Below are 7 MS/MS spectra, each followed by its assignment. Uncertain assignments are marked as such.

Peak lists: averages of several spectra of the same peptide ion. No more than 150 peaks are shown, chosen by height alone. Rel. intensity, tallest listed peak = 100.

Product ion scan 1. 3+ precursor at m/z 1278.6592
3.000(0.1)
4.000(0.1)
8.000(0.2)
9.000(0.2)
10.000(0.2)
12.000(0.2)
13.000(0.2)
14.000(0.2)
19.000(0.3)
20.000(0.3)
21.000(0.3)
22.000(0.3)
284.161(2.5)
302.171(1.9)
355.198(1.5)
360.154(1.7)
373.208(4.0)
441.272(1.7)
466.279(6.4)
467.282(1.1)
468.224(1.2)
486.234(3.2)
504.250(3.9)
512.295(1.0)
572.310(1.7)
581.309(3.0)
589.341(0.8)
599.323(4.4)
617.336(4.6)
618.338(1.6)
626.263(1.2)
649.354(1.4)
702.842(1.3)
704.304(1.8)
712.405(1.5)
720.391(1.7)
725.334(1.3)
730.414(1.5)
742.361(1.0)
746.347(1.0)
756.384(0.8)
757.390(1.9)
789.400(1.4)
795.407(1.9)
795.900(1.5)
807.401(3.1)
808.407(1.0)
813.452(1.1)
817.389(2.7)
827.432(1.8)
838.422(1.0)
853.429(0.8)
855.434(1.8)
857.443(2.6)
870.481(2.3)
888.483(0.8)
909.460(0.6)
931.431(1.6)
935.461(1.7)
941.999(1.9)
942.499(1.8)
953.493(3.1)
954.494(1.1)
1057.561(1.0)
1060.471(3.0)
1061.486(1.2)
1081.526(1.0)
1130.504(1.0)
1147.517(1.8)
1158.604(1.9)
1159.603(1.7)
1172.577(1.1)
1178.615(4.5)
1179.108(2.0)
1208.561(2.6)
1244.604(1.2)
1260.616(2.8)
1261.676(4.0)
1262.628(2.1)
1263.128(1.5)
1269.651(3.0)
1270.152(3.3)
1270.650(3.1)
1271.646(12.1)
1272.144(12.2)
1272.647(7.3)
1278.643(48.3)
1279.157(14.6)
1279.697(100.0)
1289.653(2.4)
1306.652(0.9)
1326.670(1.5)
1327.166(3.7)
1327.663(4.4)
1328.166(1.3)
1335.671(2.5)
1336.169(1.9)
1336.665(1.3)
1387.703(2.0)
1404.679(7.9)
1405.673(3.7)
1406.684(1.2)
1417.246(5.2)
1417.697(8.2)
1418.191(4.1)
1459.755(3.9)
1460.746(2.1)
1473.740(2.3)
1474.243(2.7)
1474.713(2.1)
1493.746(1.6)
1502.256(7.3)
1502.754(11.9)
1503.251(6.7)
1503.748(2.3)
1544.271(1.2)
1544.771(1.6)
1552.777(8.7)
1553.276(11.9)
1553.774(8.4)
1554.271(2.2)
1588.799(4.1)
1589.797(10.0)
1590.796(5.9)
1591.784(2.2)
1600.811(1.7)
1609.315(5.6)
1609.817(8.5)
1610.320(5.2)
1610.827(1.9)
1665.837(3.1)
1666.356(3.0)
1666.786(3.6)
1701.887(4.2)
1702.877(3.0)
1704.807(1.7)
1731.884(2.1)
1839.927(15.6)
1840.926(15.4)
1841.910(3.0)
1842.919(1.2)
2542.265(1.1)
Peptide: STLAMLLTGLYQPQSGEILLDGKPVSGEQPEDYRK, 99%
Fragment assignments: 466.279: y3, 581.309: y4, 807.401: y6, 935.461: y7, 468.224: y7++, 1208.561: y10, 1404.679: y12, 702.842: y12++, 1589.797: y14, 795.407: y14++, 1704.807: y15, 909.460: y16++, 2542.265: y23, 1271.646: y23++, 1335.671: y24++, 1473.740: y26++, 1502.256: y27++, 1552.777: y28++, 1609.315: y29++, 1665.837: y30++, 302.171: b3, 373.208: b4, 504.250: b5, 617.336: b6, 730.414: b7, 888.483: b9, 789.400: y6-H2O, 1262.628: y23-H2O++, 1326.670: y24-H2O++, 1327.166: y24-NH3++, 1493.746: y27-NH3++, 1544.271: y28-NH3++, 1600.811: y29-NH3++, 284.161: b3-H2O, 355.198: b4-H2O, 486.234: b5-H2O, 599.323: b6-H2O, 712.405: b7-H2O, 813.452: b8-H2O, 870.481: b9-H2O, 589.341: a6, 1278.643: parent+++, 467.282: y3 13C, 618.338: b6 13C, 795.900: y14++ 13C, 808.407: y6 13C, 1263.128: y23-H2O++ 13C, 1272.144: y23++ 13C, 1272.647: y23++ 13C2, 1327.663: y24-NH3++ 13C, 1328.166: y24-NH3++ 13C2, 1336.169: y24++ 13C, 1336.665: y24++ 13C2, 1405.673: y12 13C, 1406.684: y12 13C2, 1474.243: y26++ 13C, 1502.754: y27++ 13C, 1503.251: y27++ 13C2, 1503.748: y27++ 13C3, 1544.771: y28-NH3++ 13C, 1553.276: y28++ 13C, 1553.774: y28++ 13C2, 1554.271: y28++ 13C3, 1590.796: y14 13C, 1591.784: y14 13C2, 1609.817: y29++ 13C, 1610.320: y29++ 13C2, 1610.827: y29++ 13C3, 1666.356: y30++ 13C

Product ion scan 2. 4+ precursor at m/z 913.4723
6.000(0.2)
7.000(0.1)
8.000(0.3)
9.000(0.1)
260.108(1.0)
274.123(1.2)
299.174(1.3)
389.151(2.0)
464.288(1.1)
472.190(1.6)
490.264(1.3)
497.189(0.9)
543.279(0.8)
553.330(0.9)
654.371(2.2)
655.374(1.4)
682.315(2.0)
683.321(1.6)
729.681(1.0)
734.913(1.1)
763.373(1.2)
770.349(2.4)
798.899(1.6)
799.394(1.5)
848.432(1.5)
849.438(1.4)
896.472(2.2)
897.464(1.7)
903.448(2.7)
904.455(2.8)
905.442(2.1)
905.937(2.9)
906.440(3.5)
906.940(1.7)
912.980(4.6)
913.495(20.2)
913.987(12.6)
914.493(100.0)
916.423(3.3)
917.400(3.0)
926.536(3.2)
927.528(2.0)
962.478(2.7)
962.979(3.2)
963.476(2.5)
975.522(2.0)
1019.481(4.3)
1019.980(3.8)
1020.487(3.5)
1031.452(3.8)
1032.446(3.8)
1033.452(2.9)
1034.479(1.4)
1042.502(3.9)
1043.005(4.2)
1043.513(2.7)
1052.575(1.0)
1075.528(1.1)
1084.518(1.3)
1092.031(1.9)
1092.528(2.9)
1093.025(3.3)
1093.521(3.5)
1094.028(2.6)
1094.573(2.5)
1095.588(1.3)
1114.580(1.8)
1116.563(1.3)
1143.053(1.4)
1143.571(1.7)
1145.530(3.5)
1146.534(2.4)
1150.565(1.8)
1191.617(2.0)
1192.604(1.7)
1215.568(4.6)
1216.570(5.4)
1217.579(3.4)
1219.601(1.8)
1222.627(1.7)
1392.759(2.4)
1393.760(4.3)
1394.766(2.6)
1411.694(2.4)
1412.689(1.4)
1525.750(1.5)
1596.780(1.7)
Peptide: TKQILDLNPALNFVC(+57.02)IDVANGYSEHFVQFVAK, 90%
Fragment assignments: 464.288: y4, 975.522: y8, 1191.617: y10, 1411.694: y12, 1525.750: y13, 763.373: y13++, 1596.780: y14, 798.899: y14++, 848.432: y15++, 905.937: y16++, 962.478: y17++, 1042.502: y18++, 1092.031: y19++, 926.536: b8, 734.913: b13++, 299.174: int. ALN, 389.151: int. C(+57.02)ID, 799.394: y14++ 13C, 906.440: y16++ 13C, 906.940: y16++ 13C2, 927.528: b8 13C, 962.979: y17++ 13C, 963.476: y17++ 13C2, 1043.005: y18++ 13C, 1043.513: y18++ 13C2, 1092.528: y19++ 13C, 1093.025: y19++ 13C2, 1093.521: y19++ 13C3, 1192.604: y10 13C, 1412.689: y12 13C

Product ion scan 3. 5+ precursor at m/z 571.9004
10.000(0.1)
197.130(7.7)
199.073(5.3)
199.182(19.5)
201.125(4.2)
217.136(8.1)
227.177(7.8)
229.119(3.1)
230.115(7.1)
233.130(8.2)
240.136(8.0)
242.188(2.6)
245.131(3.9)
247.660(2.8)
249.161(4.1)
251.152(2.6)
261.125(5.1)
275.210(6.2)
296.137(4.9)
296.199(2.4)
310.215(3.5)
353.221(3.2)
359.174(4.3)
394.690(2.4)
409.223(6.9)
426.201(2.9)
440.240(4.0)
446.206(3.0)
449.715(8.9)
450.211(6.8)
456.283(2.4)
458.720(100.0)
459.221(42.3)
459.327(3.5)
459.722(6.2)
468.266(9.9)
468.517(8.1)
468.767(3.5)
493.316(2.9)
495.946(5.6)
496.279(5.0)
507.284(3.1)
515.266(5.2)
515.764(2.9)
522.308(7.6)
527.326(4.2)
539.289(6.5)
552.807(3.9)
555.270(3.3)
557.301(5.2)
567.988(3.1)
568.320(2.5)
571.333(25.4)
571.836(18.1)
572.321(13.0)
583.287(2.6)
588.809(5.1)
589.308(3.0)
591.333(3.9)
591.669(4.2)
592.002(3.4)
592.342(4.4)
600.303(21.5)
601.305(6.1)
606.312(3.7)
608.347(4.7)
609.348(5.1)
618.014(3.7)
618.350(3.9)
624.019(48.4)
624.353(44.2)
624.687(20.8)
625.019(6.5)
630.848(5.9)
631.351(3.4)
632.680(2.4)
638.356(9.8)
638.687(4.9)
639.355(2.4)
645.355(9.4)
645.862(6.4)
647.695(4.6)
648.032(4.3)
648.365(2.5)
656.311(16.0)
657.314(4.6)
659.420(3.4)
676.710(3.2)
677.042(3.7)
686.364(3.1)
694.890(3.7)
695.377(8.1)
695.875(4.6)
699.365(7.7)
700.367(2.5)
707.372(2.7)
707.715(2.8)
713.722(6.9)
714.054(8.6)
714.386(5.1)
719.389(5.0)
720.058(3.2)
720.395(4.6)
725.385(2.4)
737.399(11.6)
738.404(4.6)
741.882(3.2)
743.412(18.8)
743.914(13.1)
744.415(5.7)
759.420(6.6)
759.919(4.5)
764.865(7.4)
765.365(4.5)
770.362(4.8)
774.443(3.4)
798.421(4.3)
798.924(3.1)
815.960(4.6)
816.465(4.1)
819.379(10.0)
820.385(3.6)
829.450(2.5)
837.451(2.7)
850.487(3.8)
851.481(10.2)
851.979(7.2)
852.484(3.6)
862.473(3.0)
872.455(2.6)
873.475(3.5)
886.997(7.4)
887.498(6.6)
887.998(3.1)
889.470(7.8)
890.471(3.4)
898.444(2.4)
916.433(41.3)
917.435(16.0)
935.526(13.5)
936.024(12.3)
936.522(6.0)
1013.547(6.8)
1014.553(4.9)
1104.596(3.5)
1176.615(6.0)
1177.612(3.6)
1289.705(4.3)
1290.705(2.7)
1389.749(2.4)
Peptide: TGHLLSQPFNSSTPVLYYNKDAFKK, 99%
Fragment assignments: 275.210: y2, 493.316: y4, 608.347: y5, 850.487: y7, 1013.547: y8, 507.284: y8++, 1176.615: y9, 588.809: y9++, 1289.705: y10, 645.355: y10++, 694.890: y11++, 743.412: y12++, 495.946: y12+++, 837.451: y14++, 296.137: b3, 409.223: b4, 522.308: b5, 609.348: b6, 737.399: b7, 686.364: y11-NH3++, 872.455: y15-NH3++, 591.333: b6-H2O, 719.389: b7-H2O, 539.289: b10-H2O++, 583.287: b11-NH3++, 496.279: y12+++ 13C, 589.308: y9++ 13C, 645.862: y10++ 13C, 720.395: b7-H2O 13C, 738.404: b7 13C, 743.914: y12++ 13C, 744.415: y12++ 13C2, 1014.553: y8 13C, 1177.612: y9 13C, 1290.705: y10 13C

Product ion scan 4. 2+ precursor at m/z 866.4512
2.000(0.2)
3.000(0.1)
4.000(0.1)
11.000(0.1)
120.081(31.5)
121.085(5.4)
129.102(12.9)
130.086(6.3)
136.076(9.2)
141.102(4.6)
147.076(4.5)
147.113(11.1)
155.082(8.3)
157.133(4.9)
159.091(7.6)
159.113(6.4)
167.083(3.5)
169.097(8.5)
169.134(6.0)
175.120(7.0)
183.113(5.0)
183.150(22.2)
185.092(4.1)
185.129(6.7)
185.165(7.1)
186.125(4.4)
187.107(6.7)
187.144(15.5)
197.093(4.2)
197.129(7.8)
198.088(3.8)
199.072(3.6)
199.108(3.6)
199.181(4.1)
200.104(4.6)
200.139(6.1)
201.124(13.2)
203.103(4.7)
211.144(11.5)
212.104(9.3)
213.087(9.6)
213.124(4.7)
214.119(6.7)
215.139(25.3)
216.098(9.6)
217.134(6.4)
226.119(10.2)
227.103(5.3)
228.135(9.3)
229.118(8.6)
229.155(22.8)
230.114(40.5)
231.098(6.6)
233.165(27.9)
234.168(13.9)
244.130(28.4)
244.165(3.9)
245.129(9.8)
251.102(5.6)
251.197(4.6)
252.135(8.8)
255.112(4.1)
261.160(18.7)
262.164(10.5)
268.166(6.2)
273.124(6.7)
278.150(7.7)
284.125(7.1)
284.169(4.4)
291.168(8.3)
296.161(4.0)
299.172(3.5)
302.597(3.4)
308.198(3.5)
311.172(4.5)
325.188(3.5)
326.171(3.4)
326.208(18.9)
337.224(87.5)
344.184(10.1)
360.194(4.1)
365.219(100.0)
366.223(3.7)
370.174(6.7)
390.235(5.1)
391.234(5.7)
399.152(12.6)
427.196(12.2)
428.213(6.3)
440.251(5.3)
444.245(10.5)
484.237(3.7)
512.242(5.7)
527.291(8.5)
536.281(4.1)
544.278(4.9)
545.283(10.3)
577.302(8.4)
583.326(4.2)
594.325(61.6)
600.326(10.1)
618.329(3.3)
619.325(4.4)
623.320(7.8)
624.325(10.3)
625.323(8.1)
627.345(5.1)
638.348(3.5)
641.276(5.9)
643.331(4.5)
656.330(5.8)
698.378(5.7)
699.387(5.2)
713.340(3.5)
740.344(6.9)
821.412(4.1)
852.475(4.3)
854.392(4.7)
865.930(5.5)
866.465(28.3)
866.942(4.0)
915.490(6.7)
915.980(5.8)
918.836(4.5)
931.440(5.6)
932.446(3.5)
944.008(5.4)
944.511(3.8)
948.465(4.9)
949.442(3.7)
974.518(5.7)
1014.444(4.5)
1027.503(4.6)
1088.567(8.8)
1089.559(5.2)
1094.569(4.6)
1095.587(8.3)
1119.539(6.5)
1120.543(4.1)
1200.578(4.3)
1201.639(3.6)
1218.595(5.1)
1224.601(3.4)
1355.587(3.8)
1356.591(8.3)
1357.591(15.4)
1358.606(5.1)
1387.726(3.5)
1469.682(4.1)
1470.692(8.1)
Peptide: TIEWLN(+0.98)YIATELHK, 90%
Fragment assignments: 147.113: y1, 284.169: y2, 627.345: y5, 698.378: y6, 974.518: y8, 545.283: y9++, 215.139: b2, 344.184: b3, 643.331: b5, 129.102: y1-H2O, 130.086: y1-NH3, 536.281: y9-H2O++, 197.129: b2-H2O, 326.171: b3-H2O, 512.242: b4-H2O, 740.344: b6-H2O, 187.144: a2, 136.076: imm. Y, 159.091: imm. W, 699.387: y6 13C

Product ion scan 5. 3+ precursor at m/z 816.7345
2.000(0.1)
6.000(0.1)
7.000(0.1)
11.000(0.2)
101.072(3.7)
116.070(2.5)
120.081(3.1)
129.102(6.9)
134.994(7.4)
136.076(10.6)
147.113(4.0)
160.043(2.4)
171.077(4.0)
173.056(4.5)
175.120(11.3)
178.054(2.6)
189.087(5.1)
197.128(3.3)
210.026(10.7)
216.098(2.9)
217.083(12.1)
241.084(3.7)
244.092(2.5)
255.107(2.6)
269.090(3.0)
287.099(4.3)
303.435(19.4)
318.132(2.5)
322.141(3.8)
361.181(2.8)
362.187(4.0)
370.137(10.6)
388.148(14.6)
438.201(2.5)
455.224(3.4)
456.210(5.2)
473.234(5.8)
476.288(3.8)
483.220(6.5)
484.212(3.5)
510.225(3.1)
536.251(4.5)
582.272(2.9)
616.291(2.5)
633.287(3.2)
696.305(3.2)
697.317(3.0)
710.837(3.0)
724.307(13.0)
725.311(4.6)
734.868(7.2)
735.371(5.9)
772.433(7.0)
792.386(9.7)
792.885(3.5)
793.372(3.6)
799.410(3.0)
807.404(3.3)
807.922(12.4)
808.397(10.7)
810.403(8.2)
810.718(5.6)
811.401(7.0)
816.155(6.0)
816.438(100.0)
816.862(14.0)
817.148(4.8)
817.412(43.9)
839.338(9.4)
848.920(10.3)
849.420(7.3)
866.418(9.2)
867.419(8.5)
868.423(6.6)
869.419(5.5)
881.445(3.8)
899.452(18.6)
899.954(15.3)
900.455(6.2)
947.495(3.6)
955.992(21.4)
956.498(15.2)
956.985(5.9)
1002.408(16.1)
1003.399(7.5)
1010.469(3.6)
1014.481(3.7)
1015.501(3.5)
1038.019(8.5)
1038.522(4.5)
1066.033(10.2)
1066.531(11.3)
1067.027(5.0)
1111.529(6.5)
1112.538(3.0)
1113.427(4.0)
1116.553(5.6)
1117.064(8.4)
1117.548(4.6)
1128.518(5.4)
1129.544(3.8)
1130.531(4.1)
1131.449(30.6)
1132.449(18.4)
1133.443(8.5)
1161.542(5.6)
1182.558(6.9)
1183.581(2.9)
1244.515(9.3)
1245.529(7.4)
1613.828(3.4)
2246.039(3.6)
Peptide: TDTGYLTIDGTKATEAGNYTVTR, 99%
Fragment assignments: 175.120: y1, 476.288: y4, 810.403: y7, 881.445: y8, 1010.469: y9, 1111.529: y10, 1182.558: y11, 734.868: y14++, 792.386: y15++, 848.920: y16++, 899.452: y17++, 955.992: y18++, 1066.033: y20++, 1116.553: y21++, 217.083: b2, 318.132: b3, 793.372: y7-NH3, 947.495: y18-NH3++, 633.287: b6-H2O, 710.837: b14-H2O++, 1128.518: b22-H2O++, 189.087: a2, 810.718: parent-H2O+++, 322.141: int. TGY, 136.076: imm. Y, 735.371: y14++ 13C, 792.885: y15++ 13C, 811.401: y7 13C, 849.420: y16++ 13C, 899.954: y17++ 13C, 900.455: y17++ 13C2, 956.498: y18++ 13C, 956.985: y18++ 13C2, 1066.531: y20++ 13C, 1067.027: y20++ 13C2, 1112.538: y10 13C, 1117.064: y21++ 13C, 1117.548: y21++ 13C2, 1183.581: y11 13C

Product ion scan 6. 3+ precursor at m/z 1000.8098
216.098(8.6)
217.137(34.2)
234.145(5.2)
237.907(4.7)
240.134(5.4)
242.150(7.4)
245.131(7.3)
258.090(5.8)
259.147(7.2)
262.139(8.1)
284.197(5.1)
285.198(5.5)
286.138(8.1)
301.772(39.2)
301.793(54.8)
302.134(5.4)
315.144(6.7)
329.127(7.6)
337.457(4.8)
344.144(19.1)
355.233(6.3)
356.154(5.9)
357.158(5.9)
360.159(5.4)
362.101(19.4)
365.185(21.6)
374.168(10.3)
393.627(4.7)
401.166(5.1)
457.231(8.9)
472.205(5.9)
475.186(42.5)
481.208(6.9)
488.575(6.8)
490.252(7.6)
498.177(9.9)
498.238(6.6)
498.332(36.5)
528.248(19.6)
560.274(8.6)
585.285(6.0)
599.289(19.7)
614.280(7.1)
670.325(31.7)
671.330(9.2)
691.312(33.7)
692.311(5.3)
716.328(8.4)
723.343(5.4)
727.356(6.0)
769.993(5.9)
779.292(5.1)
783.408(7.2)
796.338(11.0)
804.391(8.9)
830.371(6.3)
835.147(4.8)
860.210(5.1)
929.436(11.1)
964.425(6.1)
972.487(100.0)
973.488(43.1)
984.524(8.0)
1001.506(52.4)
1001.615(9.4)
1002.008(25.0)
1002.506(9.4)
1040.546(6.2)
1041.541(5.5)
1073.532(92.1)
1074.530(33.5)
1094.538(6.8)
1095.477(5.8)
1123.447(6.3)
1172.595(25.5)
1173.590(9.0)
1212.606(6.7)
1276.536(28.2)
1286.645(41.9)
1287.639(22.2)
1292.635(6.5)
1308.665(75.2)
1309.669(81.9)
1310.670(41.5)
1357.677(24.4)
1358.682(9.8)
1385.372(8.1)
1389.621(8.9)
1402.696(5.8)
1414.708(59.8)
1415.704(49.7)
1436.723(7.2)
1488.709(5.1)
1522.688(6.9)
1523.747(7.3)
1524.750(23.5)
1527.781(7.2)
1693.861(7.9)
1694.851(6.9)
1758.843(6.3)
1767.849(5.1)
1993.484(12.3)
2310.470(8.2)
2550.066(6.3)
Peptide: TANSMNC(+57.02)LTEALGLSQPGN(+0.98)GSLLATHADR, 80%; alternatively TANSMN(+0.98)C(+57.02)LTEALGLSQPGNGSLLATHADR, 10%
Same sequence; the site is what is uncertain.
Fragment assignments for the leading candidate: 498.238: y4, 599.289: y5, 670.325: y6, 783.408: y7, 1040.546: y10, 1212.606: y12, 1309.669: y13, 1524.750: y15, 1357.677: y26++, 1414.708: y27++, 374.168: b4, 779.292: b7, 344.144: y3-NH3, 481.208: y4-NH3, 1292.635: y13-NH3, 356.154: b4-H2O, 259.147: a3, 242.150: int. ALG, 284.197: int. LGL, 302.134: int. TEA, 355.233: int. ALGL, 671.330: y6 13C, 1041.541: y10 13C, 1310.670: y13 13C

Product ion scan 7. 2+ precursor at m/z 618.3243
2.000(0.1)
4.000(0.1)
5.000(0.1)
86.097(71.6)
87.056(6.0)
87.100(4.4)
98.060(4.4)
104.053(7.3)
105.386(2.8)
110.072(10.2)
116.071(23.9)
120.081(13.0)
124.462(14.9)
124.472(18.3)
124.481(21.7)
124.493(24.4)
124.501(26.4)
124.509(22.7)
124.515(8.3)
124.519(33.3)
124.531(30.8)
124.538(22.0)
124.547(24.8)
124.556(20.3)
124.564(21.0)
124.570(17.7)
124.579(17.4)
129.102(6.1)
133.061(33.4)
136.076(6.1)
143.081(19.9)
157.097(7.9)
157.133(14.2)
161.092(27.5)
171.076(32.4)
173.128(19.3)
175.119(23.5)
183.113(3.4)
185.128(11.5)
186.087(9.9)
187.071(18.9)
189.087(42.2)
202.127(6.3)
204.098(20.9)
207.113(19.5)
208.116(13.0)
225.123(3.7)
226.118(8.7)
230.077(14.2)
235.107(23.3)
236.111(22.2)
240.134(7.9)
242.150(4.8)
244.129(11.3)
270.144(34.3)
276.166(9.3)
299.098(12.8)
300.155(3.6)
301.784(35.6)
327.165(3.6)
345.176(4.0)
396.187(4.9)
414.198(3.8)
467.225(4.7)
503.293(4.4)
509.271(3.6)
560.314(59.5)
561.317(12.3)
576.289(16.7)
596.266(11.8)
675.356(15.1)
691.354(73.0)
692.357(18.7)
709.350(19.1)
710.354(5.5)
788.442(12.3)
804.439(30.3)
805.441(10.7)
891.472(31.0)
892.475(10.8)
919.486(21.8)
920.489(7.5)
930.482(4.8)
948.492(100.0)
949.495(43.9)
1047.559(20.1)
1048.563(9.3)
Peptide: STVGSLMGNLTR, 99%
Fragment assignments: 175.119: y1, 276.166: y2, 503.293: y4, 560.314: y5, 691.354: y6, 804.439: y7, 891.472: y8, 948.492: y9, 1047.559: y10, 189.087: b2, 345.176: b4, 930.482: y9-H2O, 171.076: b2-H2O, 270.144: b3-H2O, 327.165: b4-H2O, 414.198: b5-H2O, 161.092: a2, 129.102: int. VG-CO, 157.097: int. VG, 226.118: int. VGS-H2O, 244.129: int. VGS, 86.097: imm. L/I, 87.056: imm. N, 104.053: imm. M, 87.100: imm. L/I 13C, 561.317: y5 13C, 692.357: y6 13C, 805.441: y7 13C, 892.475: y8 13C, 949.495: y9 13C, 1048.563: y10 13C

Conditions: The sample was taken from Escherichia coli. Note that fragmentation was by HCD.